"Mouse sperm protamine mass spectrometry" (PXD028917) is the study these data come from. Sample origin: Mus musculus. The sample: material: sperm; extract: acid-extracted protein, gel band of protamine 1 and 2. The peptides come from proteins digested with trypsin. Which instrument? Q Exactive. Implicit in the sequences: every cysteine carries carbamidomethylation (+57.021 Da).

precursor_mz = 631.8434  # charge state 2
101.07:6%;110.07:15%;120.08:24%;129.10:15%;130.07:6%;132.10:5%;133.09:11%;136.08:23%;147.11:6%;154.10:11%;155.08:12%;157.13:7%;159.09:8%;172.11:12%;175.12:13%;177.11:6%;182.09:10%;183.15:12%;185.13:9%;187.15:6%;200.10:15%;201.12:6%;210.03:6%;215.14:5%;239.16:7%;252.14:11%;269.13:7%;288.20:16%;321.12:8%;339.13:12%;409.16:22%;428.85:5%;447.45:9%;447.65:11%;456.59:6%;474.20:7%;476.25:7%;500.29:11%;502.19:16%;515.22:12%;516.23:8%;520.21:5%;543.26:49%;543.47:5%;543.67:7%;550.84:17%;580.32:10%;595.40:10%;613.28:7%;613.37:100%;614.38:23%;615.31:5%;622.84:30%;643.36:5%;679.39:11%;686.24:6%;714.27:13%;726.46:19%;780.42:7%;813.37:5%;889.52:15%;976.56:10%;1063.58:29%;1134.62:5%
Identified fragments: 132.10 is y1 +L, 288.20 is y2 +R, 613.37 is y5 +PLD, 726.46 is y6 +I, 889.52 is y7 +Y, 976.56 is y8 +S, 1063.58 is y9 +S, 1134.62 is y10 +A, 200.10 is b2 +QA, 182.09 is b2-H2O, 269.13 is b3-H2O, 520.21 is b5-NH3, 101.07 is a1, 172.11 is a2, 622.84 is parent-H2O 2+, 136.08 is immonium Y
Rank 1: QASSYIPLDRL
Confidence: 0.99
Calculated mass: 1261.6667 Da | Precursor mass error: +4.4 ppm | Matched intensity: 38% | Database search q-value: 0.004 | Source protein: Large ribosomal subunit protein mL62 (Mrpl58, Q8R035) | Specificity: one end was not made by the enzyme